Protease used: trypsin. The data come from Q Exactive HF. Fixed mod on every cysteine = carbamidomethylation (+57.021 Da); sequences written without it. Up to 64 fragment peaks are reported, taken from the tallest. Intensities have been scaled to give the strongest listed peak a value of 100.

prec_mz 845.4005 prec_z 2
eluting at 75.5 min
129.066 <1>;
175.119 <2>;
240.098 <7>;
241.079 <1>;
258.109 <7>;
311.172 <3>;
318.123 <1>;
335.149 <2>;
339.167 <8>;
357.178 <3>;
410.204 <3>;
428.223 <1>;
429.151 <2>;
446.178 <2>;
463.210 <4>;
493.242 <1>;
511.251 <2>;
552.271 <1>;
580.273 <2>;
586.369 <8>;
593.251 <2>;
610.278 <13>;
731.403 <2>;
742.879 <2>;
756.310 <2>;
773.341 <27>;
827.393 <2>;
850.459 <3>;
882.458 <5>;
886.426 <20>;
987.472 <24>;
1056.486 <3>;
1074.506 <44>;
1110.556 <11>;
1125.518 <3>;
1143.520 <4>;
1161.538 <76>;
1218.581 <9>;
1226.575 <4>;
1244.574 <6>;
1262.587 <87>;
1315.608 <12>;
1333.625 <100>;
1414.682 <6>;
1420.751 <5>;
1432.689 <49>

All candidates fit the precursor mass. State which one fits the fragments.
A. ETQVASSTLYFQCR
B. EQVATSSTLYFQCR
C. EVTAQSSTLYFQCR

Option B: EQVATSSTLYFQCR.

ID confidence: confident
Peak identities: 175.119 is y1, 240.098 is b2-H2O, 241.079 is b2-NH3, 258.109 is b2, 318.123 is y2-NH3, 335.149 is y2, 339.167 is b3-H2O, 357.178 is b3, 410.204 is b4-H2O, 446.178 is y3-NH3, 463.210 is y3, 511.251 is b5-H2O, 593.251 is y4-NH3, 610.278 is y4, 756.310 is y5-NH3, 773.341 is y5, 886.426 is y6, 987.472 is y7, 1056.486 is y8-H2O, 1074.506 is y8, 1143.520 is y9-H2O, 1161.538 is y9, 1244.574 is y10-H2O, 1262.587 is y10, 1315.608 is y11-H2O, 1333.625 is y11, 1414.682 is y12-H2O, 1432.689 is y12